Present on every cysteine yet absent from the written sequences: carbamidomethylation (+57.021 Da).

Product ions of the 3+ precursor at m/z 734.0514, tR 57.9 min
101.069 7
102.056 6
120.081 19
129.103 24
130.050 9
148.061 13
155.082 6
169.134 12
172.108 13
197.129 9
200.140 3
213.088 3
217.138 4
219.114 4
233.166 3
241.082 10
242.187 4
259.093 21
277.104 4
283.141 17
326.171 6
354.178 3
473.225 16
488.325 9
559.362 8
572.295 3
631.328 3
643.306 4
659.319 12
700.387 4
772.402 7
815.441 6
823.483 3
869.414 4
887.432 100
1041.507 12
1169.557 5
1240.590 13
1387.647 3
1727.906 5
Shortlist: {"MIREEIDPGQAFIKVPVEE": "very high, 99%"}
Modifications: none | Calculated mass: 2199.1246 Da | Precursor error: +3.5 ppm | Explained intensity: 80% | Backbone bonds with an ion: 11 of 18 | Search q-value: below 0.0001
Fragment assignments:
101.069 7 n/a
102.056 6 immonium E
120.081 19 immonium F
129.103 24 n/a
130.050 9 y1-H2O
148.061 13 y1
155.082 6 int PG
169.134 12 int VP-CO
172.108 13 n/a
197.129 9 int VP
200.140 3 n/a
213.088 3 int DP
217.138 4 a2
219.114 4 int AF
233.166 3 n/a
241.082 10 n/a
242.187 4 int IK
259.093 21 y2-H2O
277.104 4 y2
283.141 17 int PGQ
326.171 6 int IDP
354.178 3 int PGQA
473.225 16 y4
488.325 9 int FIKV
559.362 8 n/a
572.295 3 y5
631.328 3 a5
643.306 4 n/a
659.319 12 b5
700.387 4 y6
772.402 7 b6
815.441 6 n/a
823.483 3 n/a
869.414 4 b7-H2O
887.432 100 b7
1041.507 12 b9
1169.557 5 b10
1240.590 13 b11
1387.647 3 n/a
1727.906 5 b15

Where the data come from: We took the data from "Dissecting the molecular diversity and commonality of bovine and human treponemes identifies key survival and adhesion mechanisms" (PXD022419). Conditions of this sample: material: cell pellet. Enzymatic digestion was performed using trypsin. The instrument in this experiment was Q Exactive.